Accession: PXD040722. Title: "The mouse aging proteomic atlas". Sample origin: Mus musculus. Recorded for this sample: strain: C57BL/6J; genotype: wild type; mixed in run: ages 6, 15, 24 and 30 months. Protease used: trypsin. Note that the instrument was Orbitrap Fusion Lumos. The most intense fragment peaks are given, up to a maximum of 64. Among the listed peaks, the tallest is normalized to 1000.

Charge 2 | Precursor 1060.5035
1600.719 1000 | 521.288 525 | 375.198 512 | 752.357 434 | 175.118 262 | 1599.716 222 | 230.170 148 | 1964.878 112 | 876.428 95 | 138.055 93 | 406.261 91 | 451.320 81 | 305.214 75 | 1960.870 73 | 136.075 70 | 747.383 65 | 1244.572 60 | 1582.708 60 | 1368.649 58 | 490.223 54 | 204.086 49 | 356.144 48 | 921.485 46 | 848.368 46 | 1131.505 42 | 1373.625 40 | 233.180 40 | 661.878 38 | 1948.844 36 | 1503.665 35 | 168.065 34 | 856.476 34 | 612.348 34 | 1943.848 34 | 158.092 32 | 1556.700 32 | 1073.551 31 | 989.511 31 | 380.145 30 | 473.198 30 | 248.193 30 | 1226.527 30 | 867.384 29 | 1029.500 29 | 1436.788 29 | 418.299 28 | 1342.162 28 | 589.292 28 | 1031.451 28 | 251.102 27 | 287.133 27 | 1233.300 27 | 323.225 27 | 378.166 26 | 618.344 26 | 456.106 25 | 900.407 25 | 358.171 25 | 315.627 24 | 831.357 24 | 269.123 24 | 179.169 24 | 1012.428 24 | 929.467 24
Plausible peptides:
* [TMTpro]-TDPEELTYDYVDAER (99%)
Elemental formula: C86[13C]7H139N19[15N]2O35 | Bond coverage: 12 of 14 | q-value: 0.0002 | Source protein: Actin filament-associated protein 1-like 2 (Afap1l2, Q5DTU0) | Species: Mus musculus | Precursor neutral mass: 2118.992 Da
Matched peaks: y1 at 175.118 | y3 at 375.198 | y4 at 490.223 | y5 at 589.292 | y6 at 752.357 | y7 at 867.384 | y9 at 1131.505 | y10 at 1244.572 | y11 at 1373.625 | y13 at 1599.716 | b1 at 406.261 | b2 at 521.288 | b3 at 618.344 | b4 at 747.383 | b5 at 876.428 | b6 at 989.511 | b9 at 1368.649 | y1-NH3 at 158.092 | y2-NH3 at 287.133 | y3-NH3 at 358.171 | y4-NH3 at 473.198 | y8-H2O at 1012.428 | PEE internal at 356.144 | DYV internal at 378.166 | TYD internal at 380.145 | imm(Y) at 136.075 | whole tag at 305.214